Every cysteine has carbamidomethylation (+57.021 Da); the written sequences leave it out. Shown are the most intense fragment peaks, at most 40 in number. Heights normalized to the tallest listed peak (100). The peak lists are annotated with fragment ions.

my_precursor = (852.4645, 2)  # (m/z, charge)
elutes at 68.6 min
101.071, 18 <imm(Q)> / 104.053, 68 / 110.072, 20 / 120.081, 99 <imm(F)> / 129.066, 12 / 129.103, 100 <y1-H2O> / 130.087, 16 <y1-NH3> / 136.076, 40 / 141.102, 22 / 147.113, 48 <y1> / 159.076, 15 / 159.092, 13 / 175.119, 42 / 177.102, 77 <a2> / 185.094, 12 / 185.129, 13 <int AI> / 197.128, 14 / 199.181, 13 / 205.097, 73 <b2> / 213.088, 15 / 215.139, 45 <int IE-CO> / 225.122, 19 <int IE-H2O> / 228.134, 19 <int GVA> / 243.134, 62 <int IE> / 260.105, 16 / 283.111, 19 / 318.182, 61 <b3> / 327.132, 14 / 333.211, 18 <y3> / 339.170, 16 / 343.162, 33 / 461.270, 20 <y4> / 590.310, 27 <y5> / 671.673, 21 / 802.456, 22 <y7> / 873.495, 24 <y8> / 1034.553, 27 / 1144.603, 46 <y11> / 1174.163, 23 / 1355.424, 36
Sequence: GFIEIDGVAIVEQSVK (very high)
PTMs: none; Molecular formula: C77H126N18O25; Precursor error: +0.2 ppm; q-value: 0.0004; From protein: 2-aminoethylphosphonate--pyruvate transaminase (FUT82_08635, A0A0B7GPP9); Protein positions: 26-41; Observed mass: 1702.914 Da; Residues whose order the peaks leave open: G1-F2, E4-I5, D6-V8, I10-V11, S14-V15

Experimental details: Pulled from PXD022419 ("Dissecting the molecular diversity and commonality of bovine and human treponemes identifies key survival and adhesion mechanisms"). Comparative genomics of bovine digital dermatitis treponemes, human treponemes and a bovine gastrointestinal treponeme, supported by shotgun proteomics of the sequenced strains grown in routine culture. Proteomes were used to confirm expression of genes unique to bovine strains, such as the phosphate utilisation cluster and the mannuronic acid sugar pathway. Conditions of this sample: material: cell pellet. Peptides were generated by digestion with trypsin. Source instrument: Q Exactive.